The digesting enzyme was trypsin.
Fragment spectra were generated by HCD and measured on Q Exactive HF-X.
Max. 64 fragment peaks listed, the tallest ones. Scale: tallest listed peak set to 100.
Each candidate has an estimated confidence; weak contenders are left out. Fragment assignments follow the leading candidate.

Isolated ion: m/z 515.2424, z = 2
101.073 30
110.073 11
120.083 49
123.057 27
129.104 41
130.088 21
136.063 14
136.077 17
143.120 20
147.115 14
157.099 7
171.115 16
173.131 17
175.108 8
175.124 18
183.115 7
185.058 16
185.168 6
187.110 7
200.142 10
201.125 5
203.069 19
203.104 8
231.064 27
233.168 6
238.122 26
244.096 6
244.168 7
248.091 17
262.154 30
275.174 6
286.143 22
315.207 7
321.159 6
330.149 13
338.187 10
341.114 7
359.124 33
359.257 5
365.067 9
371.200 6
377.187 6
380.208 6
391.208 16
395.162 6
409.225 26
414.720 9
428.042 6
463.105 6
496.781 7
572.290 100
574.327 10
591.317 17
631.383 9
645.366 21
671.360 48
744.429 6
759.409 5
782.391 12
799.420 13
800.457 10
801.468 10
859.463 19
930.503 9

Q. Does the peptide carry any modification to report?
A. No, nothing to report.

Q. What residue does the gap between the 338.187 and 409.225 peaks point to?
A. Gap: 71.038 | Match: alanine (A) | Residue mass: 71.037

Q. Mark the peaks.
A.
y1 +R: 175.124
y2 +Y: 338.187
y3 +A: 409.225
y4 +Y: 572.290
y5 +V: 671.360
y6 +Q: 799.420
b2 +DD: 231.064
b3 +Q: 359.124
y2-NH3: 321.159
y6-NH3: 782.391
b3-H2O: 341.114
a2: 203.069
Q immonium: 101.073
Y immonium: 136.077

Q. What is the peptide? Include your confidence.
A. {"DDQVYAYR": "secure"}
Looks chimeric with: VADVAAEVQK [z=2] - y1 147.115, b2 171.115, y2 275.174, b3 286.143, y5 574.327, y6 645.366, y7 744.429, y8 859.463, y9 930.503